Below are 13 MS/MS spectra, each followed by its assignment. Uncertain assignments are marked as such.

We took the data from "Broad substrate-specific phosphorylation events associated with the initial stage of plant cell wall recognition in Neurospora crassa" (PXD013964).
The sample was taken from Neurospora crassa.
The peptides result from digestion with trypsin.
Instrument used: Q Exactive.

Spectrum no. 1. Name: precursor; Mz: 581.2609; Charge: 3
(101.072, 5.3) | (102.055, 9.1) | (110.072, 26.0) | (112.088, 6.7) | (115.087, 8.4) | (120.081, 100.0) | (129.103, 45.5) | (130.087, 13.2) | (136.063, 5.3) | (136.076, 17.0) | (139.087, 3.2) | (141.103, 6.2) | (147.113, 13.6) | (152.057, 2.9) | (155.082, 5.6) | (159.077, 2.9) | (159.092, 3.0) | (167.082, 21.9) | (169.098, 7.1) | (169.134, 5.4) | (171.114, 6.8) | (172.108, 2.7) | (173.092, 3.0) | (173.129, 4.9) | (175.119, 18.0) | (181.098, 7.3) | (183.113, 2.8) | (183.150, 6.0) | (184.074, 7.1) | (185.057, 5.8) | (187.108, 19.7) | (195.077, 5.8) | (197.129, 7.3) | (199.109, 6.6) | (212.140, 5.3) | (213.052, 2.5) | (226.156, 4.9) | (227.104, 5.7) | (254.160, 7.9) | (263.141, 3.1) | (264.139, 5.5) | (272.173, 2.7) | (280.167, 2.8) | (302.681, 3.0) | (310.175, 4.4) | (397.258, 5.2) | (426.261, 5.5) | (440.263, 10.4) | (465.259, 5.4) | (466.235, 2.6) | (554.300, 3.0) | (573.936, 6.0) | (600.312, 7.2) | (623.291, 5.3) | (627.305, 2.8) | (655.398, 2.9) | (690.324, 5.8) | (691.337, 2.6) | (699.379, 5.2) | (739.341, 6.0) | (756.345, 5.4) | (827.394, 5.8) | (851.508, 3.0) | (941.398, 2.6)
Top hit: KT[Phospho]TSDSLTAEDDHLK isolated at M+1 (prob. 20%) or KTTSDS[Phospho]LTAEDDHLK isolated at M+1 (prob. 15%) or KTTSDSLT[Phospho]AEDDHLK isolated at M+1 (prob. 15%) or KTTS[Phospho]DSLTAEDDHLK isolated at M+1 (prob. 15%)
The doubt is over which residue is modified.
Identified fragments (top candidate): Imm-E (102.055) | Imm-H (110.072) | y(1)-18 (129.103) | y(1)-17 (130.087) | y(1) (147.113) | b(2)-98 (212.140) | y(3) (397.258) | y(5) (627.305) | y(6) (756.345) | y(7) (827.394)

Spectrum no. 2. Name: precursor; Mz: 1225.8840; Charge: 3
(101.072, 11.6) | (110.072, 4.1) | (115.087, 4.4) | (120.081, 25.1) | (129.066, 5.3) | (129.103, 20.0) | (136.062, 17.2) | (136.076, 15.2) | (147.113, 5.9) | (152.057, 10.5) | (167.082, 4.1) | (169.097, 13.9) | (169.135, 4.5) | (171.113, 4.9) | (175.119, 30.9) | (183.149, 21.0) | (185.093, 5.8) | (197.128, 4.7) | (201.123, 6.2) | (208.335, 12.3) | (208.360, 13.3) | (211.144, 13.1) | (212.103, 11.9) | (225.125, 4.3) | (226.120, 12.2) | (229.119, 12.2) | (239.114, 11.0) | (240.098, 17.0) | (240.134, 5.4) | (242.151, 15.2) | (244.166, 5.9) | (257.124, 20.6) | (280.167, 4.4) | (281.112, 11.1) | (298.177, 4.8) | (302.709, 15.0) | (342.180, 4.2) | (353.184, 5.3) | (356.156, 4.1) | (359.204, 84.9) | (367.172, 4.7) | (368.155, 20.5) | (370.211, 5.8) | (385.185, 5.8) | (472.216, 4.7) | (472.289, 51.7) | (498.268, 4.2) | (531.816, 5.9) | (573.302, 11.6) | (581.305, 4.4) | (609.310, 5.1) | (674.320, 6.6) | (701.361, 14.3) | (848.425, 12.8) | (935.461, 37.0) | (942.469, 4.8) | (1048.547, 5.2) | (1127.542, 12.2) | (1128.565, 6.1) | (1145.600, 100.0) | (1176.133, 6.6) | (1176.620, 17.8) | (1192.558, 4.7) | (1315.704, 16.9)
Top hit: LQQQQQQDDDAAEAGSSYS[Phospho]TQGLPLSFNDLPSR isolated at M+1 (prob. 30%) or LQQQQQQDDDAAEAGSSYST[Phospho]QGLPLSFNDLPSR isolated at M+1 (prob. 20%) or LQQQQQQDDDAAEAGSS[Phospho]YSTQGLPLSFNDLPSR isolated at M+1 (prob. 15%) or LQQQQQQDDDAAEAGS[Phospho]SYSTQGLPLSFNDLPSR isolated at M+1 (prob. 10%)
The doubt is over which residue is modified.
Identified fragments (top candidate): Imm-Q (101.072) | Imm-F (120.081) | AG internal (129.066) | Imm-Y (136.076) | PS-18 internal (167.082) | GL internal (171.113) | y(1) (175.119) | LP-28 internal (183.149) | PS internal (185.093) | LS internal (201.123) | LP internal (211.144) | b(2)-17 (225.125) | DL internal (229.119) | b(2) (242.151) | QQ internal (257.124) | PLS-18 internal (280.167) | PLS internal (298.177) | y(3)-17 (342.180) | b(3)-17 (353.184) | y(3) (359.204) | b(3) (370.211) | QQQ internal (385.185) | y(4) (472.289) | b(4) (498.268) | y(10)^2+ (573.302) | PLSFND internal (674.320) | y(6) (701.361) | y(7) (848.425) | y(8) (935.461) | y(9) (1048.547) | y(10)-17 (1128.565) | y(10) (1145.600) | y(12) (1315.704)

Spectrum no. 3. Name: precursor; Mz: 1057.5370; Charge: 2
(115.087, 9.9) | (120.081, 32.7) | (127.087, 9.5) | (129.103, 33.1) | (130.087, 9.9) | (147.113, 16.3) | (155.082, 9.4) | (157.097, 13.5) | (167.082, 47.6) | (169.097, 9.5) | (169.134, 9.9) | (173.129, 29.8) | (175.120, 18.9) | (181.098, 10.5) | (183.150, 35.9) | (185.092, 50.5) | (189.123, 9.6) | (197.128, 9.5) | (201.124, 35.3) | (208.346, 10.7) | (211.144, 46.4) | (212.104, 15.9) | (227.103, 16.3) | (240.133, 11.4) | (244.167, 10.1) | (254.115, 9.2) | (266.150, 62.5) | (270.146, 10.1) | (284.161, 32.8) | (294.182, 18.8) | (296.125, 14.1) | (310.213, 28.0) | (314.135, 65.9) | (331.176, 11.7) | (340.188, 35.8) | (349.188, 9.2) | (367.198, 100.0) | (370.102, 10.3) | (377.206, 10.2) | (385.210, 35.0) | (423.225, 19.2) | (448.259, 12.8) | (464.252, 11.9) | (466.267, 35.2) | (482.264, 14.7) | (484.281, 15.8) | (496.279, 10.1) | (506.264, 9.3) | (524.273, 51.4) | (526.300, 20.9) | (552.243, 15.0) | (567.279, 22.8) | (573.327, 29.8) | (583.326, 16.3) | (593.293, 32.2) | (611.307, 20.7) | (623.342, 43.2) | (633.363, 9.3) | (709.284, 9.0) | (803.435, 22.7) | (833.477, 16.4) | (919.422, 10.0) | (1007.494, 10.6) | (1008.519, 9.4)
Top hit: S[Phospho]TTPLEPIPTDPIVPSVTVA (prob. 40%) or STT[Phospho]PLEPIPTDPIVPSVTVA (prob. 15%)
The doubt is over which residue is modified.
Identified fragments (top candidate): y(2) (189.123) | b(3) (370.102) | b(5)-98 (482.264) | y(6) (573.327) | b(6)-98 (611.307) | b(6) (709.284) | b(8) (919.422)

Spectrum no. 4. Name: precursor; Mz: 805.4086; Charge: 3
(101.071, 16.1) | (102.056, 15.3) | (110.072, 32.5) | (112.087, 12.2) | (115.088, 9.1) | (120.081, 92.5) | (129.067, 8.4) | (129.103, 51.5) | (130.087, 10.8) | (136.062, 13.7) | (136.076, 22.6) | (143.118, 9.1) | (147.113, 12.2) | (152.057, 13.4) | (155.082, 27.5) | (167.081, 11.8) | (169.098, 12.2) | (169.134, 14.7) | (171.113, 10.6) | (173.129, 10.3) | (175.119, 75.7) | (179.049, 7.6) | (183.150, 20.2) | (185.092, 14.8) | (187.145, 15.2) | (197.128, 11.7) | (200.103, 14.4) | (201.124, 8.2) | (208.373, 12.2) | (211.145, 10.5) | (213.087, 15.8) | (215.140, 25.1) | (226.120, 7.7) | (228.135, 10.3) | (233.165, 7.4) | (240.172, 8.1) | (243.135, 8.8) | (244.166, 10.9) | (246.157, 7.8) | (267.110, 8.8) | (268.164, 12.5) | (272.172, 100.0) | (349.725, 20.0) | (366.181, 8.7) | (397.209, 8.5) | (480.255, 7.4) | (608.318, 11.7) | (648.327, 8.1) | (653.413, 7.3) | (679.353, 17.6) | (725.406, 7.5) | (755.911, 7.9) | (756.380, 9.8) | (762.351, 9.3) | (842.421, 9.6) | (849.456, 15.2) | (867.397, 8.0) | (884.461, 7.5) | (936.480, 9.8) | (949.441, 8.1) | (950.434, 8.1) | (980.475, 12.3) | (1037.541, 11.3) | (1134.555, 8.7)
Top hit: KVYM[Oxidation]VDDIPGIETSGLAQAYAR isolated at M+1 (prob. 99%)
Explained intensity: 27% | Bonds covered: 11 of 21 | Species: Neurospora crassa
Identified fragments: Imm-Q (101.071) | Imm-E (102.056) | Imm-R-17 (112.087) | Imm-Y (136.076) | y(1) (175.119) | b(2)-17 (211.145) | y(2) (246.157) | IPG internal (268.164) | PGIE internal (397.209) | y(4) (480.255) | y(5) (608.318) | y(6) (679.353) | y(8) (849.456) | b(7) (867.397) | y(9) (936.480) | b(8) (980.475) | y(10) (1037.541) | b(10) (1134.555)

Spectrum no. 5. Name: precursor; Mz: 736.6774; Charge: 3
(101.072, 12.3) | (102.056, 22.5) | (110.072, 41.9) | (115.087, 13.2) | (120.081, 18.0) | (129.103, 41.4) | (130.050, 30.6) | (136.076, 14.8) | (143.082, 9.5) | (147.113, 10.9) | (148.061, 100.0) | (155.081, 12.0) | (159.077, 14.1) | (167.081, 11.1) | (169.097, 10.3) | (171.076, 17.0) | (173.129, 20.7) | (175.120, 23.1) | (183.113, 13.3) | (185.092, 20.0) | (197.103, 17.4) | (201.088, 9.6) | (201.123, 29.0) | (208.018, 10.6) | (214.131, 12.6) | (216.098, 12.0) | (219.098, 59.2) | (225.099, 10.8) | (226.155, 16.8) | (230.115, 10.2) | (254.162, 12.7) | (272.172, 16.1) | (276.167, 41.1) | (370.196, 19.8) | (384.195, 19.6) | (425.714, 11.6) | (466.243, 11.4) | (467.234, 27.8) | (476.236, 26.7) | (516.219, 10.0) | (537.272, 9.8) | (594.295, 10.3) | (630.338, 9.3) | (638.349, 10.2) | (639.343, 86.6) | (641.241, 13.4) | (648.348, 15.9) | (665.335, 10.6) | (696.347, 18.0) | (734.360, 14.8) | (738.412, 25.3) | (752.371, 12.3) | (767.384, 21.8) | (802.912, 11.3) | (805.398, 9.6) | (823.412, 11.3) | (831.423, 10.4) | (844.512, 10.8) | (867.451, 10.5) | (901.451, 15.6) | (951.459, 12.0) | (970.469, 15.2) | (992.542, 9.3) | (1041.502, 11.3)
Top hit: GRPSAS[Phospho]ASATTVAGLSHAGASAAE isolated at M+1 (prob. 35%) or GRPS[Phospho]ASASATTVAGLSHAGASAAE isolated at M+1 (prob. 30%) or GRPSASAS[Phospho]ATTVAGLSHAGASAAE isolated at M+1 (prob. 25%)
The doubt is over which residue is modified.
Species: Neurospora crassa
Identified fragments (top candidate): Imm-E (102.056) | Imm-H (110.072) | y(1)-18 (130.050) | y(1) (148.061) | b(2)-17 (197.103) | y(2)-18 (201.088) | b(2) (214.131) | GAS internal (216.098) | y(2) (219.098) | ASA internal (230.115) | b(9)-98^2+ (384.195) | b(8)-98 (696.347) | b(9)-98 (767.384) | b(18)-98^2+ (802.912) | b(19)-98^2+ (831.423) | y(11) (970.469) | y(12) (1041.502)

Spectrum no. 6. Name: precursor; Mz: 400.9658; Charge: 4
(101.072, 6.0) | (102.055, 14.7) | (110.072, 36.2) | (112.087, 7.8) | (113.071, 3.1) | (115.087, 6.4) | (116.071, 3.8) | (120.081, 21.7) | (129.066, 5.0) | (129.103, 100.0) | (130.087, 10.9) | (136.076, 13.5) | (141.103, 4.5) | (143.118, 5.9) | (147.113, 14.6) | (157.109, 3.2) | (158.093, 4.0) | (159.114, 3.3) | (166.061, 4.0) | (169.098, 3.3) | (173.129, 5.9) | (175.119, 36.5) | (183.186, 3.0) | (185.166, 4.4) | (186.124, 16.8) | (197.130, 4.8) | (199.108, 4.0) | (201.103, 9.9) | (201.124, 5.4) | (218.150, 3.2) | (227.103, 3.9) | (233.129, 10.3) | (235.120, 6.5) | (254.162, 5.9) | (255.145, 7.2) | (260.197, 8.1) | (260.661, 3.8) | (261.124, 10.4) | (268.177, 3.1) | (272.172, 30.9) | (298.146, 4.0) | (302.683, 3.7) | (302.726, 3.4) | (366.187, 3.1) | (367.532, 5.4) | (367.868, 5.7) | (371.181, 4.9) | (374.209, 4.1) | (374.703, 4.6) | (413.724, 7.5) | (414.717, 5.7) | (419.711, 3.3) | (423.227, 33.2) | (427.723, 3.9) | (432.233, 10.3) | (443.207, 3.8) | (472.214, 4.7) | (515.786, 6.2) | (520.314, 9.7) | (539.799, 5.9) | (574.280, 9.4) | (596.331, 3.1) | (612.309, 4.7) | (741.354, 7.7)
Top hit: KRPDDELPEPYLK isolated at M+1 (prob. 90%)
Explained intensity: 34% | Bonds covered: 6 of 12 | Species: Neurospora crassa
Identified fragments: Imm-E (102.055) | Imm-R-17 (112.087) | y(1)-18 (129.103) | y(1)-17 (130.087) | Imm-Y (136.076) | y(1) (147.113) | y(2) (260.197) | y(4)^2+ (260.661) | b(2)-17 (268.177) | b(5)-17^2+ (298.146) | b(6)^2+ (371.181) | b(7)^2+ (427.723) | y(4) (520.314) | b(5) (612.309) | b(6) (741.354)

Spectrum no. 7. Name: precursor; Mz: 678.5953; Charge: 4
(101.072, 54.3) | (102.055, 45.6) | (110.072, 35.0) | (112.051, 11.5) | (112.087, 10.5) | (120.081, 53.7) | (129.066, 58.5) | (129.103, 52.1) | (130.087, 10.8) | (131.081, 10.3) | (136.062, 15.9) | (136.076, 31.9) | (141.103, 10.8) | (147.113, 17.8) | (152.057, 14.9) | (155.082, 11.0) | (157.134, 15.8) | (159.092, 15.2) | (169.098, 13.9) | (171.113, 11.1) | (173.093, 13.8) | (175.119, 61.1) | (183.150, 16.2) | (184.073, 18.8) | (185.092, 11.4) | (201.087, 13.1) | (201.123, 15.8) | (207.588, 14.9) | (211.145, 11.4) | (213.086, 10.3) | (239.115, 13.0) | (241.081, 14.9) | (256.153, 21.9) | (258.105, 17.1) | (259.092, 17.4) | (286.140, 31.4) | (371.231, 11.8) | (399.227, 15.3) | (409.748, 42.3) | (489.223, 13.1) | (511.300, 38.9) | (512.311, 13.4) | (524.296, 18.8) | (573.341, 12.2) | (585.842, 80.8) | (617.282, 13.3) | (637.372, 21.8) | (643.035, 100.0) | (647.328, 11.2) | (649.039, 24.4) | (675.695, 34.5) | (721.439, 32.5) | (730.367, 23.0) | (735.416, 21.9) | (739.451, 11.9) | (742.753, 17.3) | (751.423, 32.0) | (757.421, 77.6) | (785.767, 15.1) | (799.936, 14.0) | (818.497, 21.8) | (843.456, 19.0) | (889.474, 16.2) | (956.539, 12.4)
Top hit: GAEEAIDPALRGPERPLT[Phospho]PSPVTTR isolated at M+1 (prob. 50%)
Identified fragments: a(2) (101.072) | Imm-E (102.055) | Imm-R-17 (112.087) | b(2) (129.066) | y(1) (175.119) | b(3) (258.105) | PVTT internal (399.227) | y(5) (573.341) | y(18)^3+ (675.695) | y(7) (757.421)

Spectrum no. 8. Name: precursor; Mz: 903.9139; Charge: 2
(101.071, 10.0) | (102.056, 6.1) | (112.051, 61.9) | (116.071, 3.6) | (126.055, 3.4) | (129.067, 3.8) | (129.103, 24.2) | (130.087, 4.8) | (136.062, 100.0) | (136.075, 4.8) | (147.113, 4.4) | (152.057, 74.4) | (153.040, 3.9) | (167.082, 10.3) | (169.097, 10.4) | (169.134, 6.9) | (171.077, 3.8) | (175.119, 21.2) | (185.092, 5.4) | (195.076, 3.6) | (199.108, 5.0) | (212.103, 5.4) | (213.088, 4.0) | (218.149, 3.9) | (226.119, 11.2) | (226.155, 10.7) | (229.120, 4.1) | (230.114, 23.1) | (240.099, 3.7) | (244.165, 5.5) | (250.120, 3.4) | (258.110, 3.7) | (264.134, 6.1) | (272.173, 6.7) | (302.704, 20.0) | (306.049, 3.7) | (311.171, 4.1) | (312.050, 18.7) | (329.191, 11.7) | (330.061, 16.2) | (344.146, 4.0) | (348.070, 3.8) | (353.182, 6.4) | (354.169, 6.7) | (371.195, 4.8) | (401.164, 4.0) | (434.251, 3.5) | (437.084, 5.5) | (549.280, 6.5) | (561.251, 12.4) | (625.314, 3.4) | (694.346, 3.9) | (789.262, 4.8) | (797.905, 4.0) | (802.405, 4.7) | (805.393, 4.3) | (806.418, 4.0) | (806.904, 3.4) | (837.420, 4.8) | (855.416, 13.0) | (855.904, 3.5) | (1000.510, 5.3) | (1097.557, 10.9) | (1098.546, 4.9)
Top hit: QELATS[Phospho]PPTSPTTSPGR (prob. 70%) or QELAT[Phospho]SPPTSPTTSPGR (prob. 30%)
The doubt is over which residue is modified.
Species: Neurospora crassa
Identified fragments (top candidate): a(1) (101.071) | Imm-E (102.056) | y(1) (175.119) | a(2) (230.114) | b(2)-18 (240.099) | b(2) (258.110) | y(3) (329.191) | b(3)-18 (353.182) | b(3)-17 (354.169) | b(3) (371.195) | y(11)^2+ (549.280) | y(8) (802.405) | b(8)-98 (806.418) | y(10) (1000.510) | y(11) (1097.557)

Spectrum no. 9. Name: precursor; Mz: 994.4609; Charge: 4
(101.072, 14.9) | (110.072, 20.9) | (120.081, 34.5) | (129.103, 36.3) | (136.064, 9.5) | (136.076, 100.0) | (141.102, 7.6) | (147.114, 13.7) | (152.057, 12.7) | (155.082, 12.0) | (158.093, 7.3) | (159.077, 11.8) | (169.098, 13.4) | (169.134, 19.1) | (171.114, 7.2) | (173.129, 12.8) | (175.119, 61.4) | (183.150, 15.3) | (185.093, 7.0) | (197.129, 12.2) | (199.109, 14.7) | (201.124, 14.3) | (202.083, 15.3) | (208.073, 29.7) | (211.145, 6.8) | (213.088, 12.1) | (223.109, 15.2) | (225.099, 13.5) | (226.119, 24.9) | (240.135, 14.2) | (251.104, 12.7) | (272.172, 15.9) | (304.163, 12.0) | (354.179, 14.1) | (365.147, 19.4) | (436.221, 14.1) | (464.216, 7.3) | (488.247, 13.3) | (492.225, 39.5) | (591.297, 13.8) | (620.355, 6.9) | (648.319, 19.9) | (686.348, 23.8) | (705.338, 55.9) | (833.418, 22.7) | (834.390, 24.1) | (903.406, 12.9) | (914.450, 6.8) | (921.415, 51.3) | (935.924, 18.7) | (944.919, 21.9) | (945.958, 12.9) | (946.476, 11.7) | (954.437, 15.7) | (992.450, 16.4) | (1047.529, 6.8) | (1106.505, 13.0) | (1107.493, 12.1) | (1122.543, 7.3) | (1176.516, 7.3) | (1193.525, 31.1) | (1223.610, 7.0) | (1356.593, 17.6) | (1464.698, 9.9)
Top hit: YSNVSFIGAQRPHGT[Phospho]PDPVSAVGSLYSNASEGGVGMER isolated at M+1 (prob. 45%) or YSNVSFIGAQRPHGTPDPVS[Phospho]AVGSLYSNASEGGVGMER isolated at M+1 (prob. 20%) or YSNVS[Phospho]FIGAQRPHGTPDPVSAVGSLYSNASEGGVGMER isolated at M+1 (prob. 10%) or YSNVSFIGAQRPHGTPDPVSAVGS[Phospho]LYSNASEGGVGMER isolated at M+1 (prob. 10%)
The doubt is over which residue is modified.
Species: Neurospora crassa
Identified fragments (top candidate): Imm-Q (101.072) | Imm-H (110.072) | Imm-F (120.081) | Imm-Y (136.076) | y(1)-17 (158.093) | SA internal (159.077) | PV-28 internal (169.134) | IG internal (171.114) | SL-28 internal (173.129) | y(1) (175.119) | PD-28 internal (185.093) | PV internal (197.129) | SL internal (201.124) | SN internal (202.083) | PD internal (213.088) | a(2) (223.109) | b(2) (251.104) | y(2) (304.163) | b(3) (365.147) | a(4) (436.221) | b(4) (464.216) | y(4) (492.225) | y(5) (591.297) | y(6) (648.319) | y(7) (705.338) | y(8) (834.390) | y(9)-18 (903.406) | y(9) (921.415) | b(17)^2+ (954.437) | y(10) (992.450) | y(11) (1106.505) | y(12) (1193.525) | b(11) (1223.610) | y(13) (1356.593)

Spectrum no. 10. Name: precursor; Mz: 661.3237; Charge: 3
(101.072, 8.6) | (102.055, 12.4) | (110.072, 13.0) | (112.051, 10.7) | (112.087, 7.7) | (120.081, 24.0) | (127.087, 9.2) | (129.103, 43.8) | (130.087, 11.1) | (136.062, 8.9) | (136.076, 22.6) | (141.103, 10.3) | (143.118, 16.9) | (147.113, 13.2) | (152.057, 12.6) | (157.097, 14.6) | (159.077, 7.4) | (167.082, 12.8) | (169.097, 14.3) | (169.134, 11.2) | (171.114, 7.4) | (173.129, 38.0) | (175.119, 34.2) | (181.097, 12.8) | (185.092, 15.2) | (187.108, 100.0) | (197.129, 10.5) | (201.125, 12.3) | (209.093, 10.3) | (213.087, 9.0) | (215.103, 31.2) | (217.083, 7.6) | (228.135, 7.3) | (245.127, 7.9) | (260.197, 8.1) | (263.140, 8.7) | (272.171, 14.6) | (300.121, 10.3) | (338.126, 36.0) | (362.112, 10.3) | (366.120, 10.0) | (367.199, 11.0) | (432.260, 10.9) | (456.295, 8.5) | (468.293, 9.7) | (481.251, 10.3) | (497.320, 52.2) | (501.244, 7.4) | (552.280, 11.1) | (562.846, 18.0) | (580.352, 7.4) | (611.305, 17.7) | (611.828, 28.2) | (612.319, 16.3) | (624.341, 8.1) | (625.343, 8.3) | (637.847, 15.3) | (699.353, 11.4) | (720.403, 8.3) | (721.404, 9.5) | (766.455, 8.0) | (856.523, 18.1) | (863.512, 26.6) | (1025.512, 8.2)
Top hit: SPDSEYVGALPSVT[Phospho]PPKR isolated at M+2 (prob. 75%) or SPDSEYVGALPS[Phospho]VTPPKR isolated at M+2 (prob. 15%)
The doubt is over which residue is modified.
Species: Neurospora crassa
Identified fragments (top candidate): Imm-E (102.055) | Imm-R-17 (112.087) | Imm-Y (136.076) | a(2) (157.097) | b(2)-18 (167.082) | y(1) (175.119) | b(2) (185.092) | VGA internal (228.135) | b(3) (300.121) | y(8)-98^2+ (432.260) | y(8)^2+ (481.251) | y(4) (497.320) | y(5)-98 (580.352) | y(7)-98 (766.455) | y(8)-98 (863.512)

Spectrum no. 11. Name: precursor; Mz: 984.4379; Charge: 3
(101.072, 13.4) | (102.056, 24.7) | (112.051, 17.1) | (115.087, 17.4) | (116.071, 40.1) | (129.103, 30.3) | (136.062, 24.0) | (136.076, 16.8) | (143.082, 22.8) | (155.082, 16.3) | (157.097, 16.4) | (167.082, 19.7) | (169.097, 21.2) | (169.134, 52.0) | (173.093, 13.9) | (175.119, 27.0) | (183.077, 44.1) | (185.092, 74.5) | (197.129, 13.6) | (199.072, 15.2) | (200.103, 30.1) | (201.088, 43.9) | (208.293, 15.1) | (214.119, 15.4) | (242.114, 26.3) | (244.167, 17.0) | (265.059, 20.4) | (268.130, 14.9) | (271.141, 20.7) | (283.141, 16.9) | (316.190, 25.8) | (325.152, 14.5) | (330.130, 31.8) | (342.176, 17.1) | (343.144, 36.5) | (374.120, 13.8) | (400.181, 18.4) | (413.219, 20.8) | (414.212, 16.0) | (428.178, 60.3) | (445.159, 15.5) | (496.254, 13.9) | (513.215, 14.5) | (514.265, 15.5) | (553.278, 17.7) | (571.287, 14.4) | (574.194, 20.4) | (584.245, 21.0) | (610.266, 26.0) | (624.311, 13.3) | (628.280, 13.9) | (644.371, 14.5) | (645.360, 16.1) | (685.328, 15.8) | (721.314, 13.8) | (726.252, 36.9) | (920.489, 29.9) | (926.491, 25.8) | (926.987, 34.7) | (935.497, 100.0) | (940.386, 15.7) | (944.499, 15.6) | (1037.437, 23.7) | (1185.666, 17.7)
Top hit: none found

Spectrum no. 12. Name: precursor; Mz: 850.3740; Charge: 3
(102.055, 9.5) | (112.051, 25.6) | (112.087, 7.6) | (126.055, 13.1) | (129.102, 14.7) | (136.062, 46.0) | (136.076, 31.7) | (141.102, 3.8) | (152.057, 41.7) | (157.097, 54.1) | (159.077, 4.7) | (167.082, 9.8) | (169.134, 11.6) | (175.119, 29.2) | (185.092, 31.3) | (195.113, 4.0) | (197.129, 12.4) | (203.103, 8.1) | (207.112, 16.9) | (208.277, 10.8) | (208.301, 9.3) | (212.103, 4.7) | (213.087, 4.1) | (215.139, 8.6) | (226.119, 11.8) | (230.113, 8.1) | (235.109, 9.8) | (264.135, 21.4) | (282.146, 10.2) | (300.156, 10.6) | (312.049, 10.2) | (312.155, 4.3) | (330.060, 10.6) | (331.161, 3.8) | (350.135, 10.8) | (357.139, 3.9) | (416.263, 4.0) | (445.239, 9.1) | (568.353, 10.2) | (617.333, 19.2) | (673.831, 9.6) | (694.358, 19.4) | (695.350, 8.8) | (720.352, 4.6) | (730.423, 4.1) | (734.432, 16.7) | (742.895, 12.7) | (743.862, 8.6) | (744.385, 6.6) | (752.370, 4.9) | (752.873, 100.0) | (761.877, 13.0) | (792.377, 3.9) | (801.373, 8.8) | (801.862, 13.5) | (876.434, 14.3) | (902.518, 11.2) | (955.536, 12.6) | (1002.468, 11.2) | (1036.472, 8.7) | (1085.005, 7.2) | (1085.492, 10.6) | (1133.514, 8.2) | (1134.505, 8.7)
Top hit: SPPPPTSQPHSGYDGS[Phospho]PYQQQGR isolated at M+1 (prob. 65%)
Identified fragments: Imm-R-17 (112.087) | Imm-Y (136.076) | a(2) (157.097) | b(2)-18 (167.082) | y(1) (175.119) | b(2) (185.092) | b(3)-18 (264.135) | b(3) (282.146) | y(7) (876.434) | y(9)-98 (1002.468) | y(19)-98^2+ (1036.472) | y(21)-98^2+ (1133.514)

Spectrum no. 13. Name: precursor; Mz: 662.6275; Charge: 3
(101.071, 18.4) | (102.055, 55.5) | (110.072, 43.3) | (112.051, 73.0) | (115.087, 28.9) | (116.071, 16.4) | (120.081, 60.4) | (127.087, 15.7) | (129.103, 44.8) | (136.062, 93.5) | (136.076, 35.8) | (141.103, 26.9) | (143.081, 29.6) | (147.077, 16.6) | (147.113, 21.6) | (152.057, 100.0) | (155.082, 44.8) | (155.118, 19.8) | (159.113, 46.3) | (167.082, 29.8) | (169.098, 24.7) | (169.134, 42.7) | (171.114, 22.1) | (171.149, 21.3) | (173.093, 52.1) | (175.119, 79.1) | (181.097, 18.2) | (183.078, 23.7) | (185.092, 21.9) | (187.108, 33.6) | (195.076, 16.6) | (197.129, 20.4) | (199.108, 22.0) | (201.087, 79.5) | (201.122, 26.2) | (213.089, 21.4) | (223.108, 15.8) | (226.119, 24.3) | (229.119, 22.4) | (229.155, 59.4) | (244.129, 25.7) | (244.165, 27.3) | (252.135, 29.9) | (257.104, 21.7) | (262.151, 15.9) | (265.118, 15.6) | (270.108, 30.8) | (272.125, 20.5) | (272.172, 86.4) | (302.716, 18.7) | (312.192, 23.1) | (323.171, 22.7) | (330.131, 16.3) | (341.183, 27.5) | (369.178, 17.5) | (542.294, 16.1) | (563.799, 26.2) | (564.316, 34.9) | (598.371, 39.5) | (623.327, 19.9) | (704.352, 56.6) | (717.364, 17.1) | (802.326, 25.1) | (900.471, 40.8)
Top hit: EASVEAAAEEPVPEHS[Phospho]PR isolated at M+1 (prob. 90%)
Explained intensity: 29% | Bonds covered: 4 of 17 | Species: Neurospora crassa
Identified fragments: a(1) (102.055) | Imm-H (110.072) | a(2) (173.093) | y(1) (175.119) | b(2)-18 (183.078) | b(2) (201.087) | b(3)-18 (270.108) | EAA internal (272.125) | y(2) (272.172) | AEE internal (330.131) | b(4)-18 (369.178) | y(6)-98 (704.352) | y(6) (802.326) | y(8)-98 (900.471)